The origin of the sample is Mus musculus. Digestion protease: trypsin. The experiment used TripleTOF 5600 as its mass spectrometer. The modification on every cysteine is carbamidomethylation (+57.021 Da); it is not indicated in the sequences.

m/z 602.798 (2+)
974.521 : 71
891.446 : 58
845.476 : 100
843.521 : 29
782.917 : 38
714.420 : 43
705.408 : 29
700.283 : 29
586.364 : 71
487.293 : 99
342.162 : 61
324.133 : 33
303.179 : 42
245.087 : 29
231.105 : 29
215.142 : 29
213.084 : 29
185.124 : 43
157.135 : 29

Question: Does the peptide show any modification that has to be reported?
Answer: No, none to report.

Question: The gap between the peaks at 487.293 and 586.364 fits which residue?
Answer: Difference 99.071, in line with valine (V) (residue mass 99.068).

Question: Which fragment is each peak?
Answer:
b2-H2O 213.084
y2 303.179
y4 487.293
y5 586.364
y6 714.420
y7 845.476
y8 974.521

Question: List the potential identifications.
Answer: ETEMQVAIQR (90%)

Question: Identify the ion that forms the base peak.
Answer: m/z 845.476 is identified as y7, representing the last 7 residues (MQVAIQR), charge 1+.